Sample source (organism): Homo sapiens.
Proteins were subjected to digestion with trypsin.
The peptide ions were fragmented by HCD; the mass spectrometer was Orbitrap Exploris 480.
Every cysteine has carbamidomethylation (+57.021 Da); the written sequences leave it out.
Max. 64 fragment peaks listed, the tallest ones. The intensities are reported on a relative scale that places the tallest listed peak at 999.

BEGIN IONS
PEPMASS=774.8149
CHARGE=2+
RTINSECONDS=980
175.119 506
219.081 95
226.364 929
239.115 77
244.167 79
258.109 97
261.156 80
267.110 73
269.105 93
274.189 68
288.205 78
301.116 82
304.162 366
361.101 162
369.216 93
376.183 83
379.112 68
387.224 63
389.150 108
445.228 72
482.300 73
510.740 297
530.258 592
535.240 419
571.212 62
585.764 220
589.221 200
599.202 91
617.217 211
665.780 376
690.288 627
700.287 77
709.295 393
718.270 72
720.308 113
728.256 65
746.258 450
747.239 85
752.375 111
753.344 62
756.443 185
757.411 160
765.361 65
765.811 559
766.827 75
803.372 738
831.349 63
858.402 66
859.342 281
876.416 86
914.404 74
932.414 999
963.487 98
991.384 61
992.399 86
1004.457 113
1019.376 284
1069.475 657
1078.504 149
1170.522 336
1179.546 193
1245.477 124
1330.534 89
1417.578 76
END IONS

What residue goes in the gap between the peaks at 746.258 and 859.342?
Measured gap 113.084 versus residue mass 113.084: a match to leucine or isoleucine (L/I).

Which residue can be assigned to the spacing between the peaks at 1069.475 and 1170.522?
The separation is 101.047, consistent with threonine (T) at residue mass 101.048.

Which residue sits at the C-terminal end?
R, that is, arginine.

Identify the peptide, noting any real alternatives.
MSCTHELCPEER
Confidence: 0.99

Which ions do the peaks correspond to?
| m/z | ion |
|---|---|
| 932.414 | y7 |
| 803.372 | y6 |
| 1069.475 | y8 |
| 690.288 | y5 |
| 530.258 | y4 |
| 765.811 | parent-H2O++ |
| 175.119 | y1 |
| 746.258 | b6 |
| 535.240 | y8++ |
| 709.295 | y11++ |
| 665.780 | y10++ |
| 304.162 | y2 |
| 1170.522 | y9 |
| 1019.376 | b8 |
| 859.342 | b7 |
| 585.764 | y9++ |
| 617.217 | b5 |
| 589.221 | a5 |
| 361.101 | b3-H2O |
| 1245.477 | b10 |
| 219.081 | b2 |
| 599.202 | b5-H2O |
| 700.287 | y11-H2O++ |
| 239.115 | int. TH |
| 1417.578 | y11 |
| 914.404 | y7-H2O |
| 267.110 | int. HE |
| 718.270 | a6 |
| 379.112 | b3 |
| 728.256 | b6-H2O |
| 831.349 | a7 |
| 991.384 | a8 |